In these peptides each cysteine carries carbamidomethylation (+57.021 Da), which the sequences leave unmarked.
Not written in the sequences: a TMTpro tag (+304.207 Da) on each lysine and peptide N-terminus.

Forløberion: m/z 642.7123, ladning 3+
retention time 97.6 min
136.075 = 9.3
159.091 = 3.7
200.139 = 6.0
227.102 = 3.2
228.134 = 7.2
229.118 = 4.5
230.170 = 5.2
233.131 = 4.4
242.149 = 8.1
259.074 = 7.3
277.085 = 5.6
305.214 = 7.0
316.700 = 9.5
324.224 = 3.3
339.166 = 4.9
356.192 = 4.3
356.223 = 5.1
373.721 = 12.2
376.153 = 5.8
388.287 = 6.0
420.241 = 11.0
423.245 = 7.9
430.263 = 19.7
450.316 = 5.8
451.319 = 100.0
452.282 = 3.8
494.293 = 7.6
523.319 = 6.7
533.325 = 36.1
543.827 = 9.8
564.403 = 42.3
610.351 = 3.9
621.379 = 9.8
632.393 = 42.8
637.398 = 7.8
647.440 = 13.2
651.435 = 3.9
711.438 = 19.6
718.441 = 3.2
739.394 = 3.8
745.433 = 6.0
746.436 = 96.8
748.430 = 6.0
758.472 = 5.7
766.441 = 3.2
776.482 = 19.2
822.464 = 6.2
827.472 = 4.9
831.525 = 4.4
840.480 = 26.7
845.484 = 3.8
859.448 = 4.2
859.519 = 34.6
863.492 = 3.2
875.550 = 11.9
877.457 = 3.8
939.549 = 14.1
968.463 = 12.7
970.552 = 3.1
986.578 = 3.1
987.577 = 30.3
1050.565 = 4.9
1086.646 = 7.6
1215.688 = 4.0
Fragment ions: 451.319 -> y1+; 564.403 -> y2+; 711.438 -> y3+; 356.223 -> y3++; 840.480 -> y4+; 939.549 -> y5+; 420.241 -> b1+; 533.325 -> b2+; 632.393 -> b3+; 746.436 -> b4+; 859.519 -> b5+; 987.577 -> b6+; 1086.646 -> b7+; 1215.688 -> b8+; 647.440 -> y3-CH4SO+; 324.224 -> y3-CH4SO++; 776.482 -> y4-CH4SO+; 822.464 -> y4-H2O+; 875.550 -> y5-CH4SO+; 745.433 -> y10-NH3++; 970.552 -> b6-NH3+; 718.441 -> a4+; 831.525 -> a5+; 621.379 -> precursor-CH4SO+++; 200.139 -> int. NL-CO; 228.134 -> int. NL; 229.118 -> int. VE; 242.149 -> int. LQ; 259.074 -> int. EM[Oxidation]-H2O; 277.085 -> int. EM[Oxidation]; 356.192 -> int. NLQ; 376.153 -> int. VEM[Oxidation]; 305.214 -> intact tag
Peptide: DIVNLQVEM[Oxidation]IK
Confidence: confident
Calculated monoisotopic mass: 1925.1153 Da; Explained intensity: 76%; Backbone bonds with an ion: 10 of 10; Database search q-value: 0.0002; From protein: Protein NEDD1 (NEDD1, Q8NHV4); Position in protein: 610-620; Taxon: Homo sapiens; Neutral mass: 1925.115 Da; Order not fixed by the main ion series: none

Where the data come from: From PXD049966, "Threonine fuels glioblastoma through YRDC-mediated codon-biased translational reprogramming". Sample origin: Homo sapiens. Sample conditions: strain: GSC456; material: glioblastoma stem cells; health: glioblastoma; fraction: 04. The proteins had been digested by trypsin. Acquisition details: instrument Orbitrap Fusion Lumos, fragmentation HCD.